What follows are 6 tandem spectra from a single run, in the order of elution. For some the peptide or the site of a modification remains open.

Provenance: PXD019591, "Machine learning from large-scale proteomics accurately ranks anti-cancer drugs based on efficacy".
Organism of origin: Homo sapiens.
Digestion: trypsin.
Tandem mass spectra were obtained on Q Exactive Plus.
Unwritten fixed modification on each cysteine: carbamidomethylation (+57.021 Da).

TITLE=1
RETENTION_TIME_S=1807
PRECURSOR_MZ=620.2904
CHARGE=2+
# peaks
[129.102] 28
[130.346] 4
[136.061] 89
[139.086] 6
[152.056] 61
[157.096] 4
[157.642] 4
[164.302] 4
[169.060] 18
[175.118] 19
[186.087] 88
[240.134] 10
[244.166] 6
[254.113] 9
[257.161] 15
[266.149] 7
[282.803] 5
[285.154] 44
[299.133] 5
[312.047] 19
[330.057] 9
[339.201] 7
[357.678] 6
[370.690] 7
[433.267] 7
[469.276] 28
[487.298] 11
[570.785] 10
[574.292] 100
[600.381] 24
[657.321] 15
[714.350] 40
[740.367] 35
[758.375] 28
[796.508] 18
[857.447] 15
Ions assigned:
169.060 b2-NH3
175.118 y1
186.087 b2
257.161 a3
285.154 b3
574.292 y5
657.321 y6-H3PO4
758.375 y7-H3PO4
857.447 y8-H3PO4
Proposed sequence: ANVVTT[Phospho]PSTNR - 90%; or ANVVT[Phospho]TPSTNR - 10%
The site of the modification is ambiguous.

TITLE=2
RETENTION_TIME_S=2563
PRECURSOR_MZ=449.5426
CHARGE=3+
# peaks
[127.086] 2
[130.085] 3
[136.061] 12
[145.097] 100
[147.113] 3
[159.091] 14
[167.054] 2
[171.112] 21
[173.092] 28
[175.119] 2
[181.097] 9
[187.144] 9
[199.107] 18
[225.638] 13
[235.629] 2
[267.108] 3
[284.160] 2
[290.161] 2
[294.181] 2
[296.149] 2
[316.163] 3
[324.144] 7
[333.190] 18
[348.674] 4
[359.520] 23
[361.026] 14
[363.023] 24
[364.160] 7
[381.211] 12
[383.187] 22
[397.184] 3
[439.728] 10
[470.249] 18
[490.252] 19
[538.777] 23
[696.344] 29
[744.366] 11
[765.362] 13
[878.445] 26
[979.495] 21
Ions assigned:
130.085 y1-NH3
145.097 a2
147.113 y1
159.091 immonium W
171.112 int(PT-CO)
173.092 b2
181.097 int(PT-H2O)
199.107 int(PT)
235.629 y3 2+
267.108 int(EH)
296.149 int(HW-CO)
316.163 y2-NH3
324.144 int(HW)
333.190 y2
348.674 y5 2+
364.160 int(PEH)
383.187 y6-H3PO4 2+
439.728 y7-H3PO4 2+
470.249 y3
490.252 y8-H3PO4 2+
538.777 y9-H3PO4 2+
696.344 y5
765.362 y6-H3PO4
878.445 y7-H3PO4
979.495 y8-H3PO4
Proposed sequence: TAPTLS[Phospho]PEHWK - 99%

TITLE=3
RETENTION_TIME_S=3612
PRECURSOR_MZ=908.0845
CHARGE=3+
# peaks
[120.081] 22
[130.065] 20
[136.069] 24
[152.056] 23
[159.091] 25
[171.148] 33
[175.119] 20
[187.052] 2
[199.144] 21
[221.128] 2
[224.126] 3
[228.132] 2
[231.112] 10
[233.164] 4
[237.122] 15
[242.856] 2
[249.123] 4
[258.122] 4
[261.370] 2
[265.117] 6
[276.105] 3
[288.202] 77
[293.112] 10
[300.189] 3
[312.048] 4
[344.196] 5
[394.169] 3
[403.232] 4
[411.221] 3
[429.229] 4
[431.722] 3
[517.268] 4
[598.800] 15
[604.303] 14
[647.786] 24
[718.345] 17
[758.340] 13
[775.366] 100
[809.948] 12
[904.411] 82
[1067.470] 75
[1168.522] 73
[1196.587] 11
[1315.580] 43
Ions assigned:
120.081 immonium F
159.091 immonium W
171.148 a2
175.119 y1
199.144 b2
221.128 int(FT-CO)
231.112 int(FT-H2O)
237.122 int(TY-CO)
249.123 int(FT)
258.122 int(WA)
265.117 int(TY)
288.202 y2
293.112 int(YE)
300.189 b3
403.232 y3
411.221 b4-H2O
429.229 b4
517.268 y4
598.800 b11-H3PO4 2+
604.303 y5
647.786 b11 2+
718.345 y6
758.340 y7-NH3
775.366 y7
904.411 y8
1067.470 y9
1168.522 y10
1196.587 b11-H3PO4
1315.580 y11
Proposed sequence: VVTEKS[Phospho]PTDWALFTYEGNSNDIR - 85%; or VVTEKSPT[Phospho]DWALFTYEGNSNDIR - 15%
The site of the modification is ambiguous.

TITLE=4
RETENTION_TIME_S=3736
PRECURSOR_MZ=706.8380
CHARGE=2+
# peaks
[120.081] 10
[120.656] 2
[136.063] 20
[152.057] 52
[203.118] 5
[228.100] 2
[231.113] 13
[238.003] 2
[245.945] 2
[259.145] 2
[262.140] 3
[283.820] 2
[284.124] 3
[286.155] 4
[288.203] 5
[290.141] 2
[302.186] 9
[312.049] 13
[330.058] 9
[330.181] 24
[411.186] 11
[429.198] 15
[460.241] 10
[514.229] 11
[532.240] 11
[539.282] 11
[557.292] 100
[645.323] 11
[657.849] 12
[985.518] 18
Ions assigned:
120.081 immonium F
231.113 b2-H3PO4
262.140 y2
330.181 b3-H3PO4
411.186 int(PPTD)
460.241 y4
532.240 b5-H3PO4
539.282 y5-H2O
557.292 y5
645.323 b6-H3PO4
657.849 p-H3PO4 2+
985.518 y9
Proposed sequence: T[Phospho]FVSDLLPPTDK - 99%

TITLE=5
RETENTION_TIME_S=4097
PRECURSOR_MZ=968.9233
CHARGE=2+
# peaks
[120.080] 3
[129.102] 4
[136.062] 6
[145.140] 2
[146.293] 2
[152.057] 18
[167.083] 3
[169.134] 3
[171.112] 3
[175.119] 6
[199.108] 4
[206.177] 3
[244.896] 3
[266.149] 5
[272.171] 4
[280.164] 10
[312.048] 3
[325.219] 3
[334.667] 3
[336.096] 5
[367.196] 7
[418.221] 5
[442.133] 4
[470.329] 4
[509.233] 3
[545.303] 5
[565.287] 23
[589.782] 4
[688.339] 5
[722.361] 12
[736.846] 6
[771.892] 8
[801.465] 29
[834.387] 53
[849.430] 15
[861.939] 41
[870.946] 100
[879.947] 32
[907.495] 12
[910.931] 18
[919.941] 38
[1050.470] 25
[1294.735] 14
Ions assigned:
120.080 immonium F
171.112 a2
175.119 y1
199.108 b2
280.164 b3-H2O
367.196 b4-H3PO4
418.221 y3
565.287 y4
688.339 int(PVS[Phospho]PVK)
736.846 y12 2+
834.387 y7
919.941 p-H3PO4 2+
1050.470 y9-H3PO4
Proposed sequence: TPVS[Phospho]PVKFS[Phospho]PGDFWGR - 70%; or T[Phospho]PVSPVKFS[Phospho]PGDFWGR - 30%
The site of the modification is ambiguous.

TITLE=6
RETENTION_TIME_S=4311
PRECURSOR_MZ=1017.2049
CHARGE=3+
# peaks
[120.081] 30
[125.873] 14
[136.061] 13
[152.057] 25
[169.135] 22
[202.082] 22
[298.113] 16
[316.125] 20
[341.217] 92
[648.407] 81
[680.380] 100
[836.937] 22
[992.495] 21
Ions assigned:
202.082 b2
298.113 b3-H2O
316.125 b3
341.217 y3
648.407 y6
Proposed sequence: NSNPVIAELSQAINSGTLLSKPS[Phospho]PPLPPK - 35%; or NSNPVIAELSQAINSGTLLS[Phospho]KPSPPLPPK - 10%; or NSNPVIAELSQAINS[Phospho]GTLLSKPSPPLPPK - 5%
The site of the modification is ambiguous.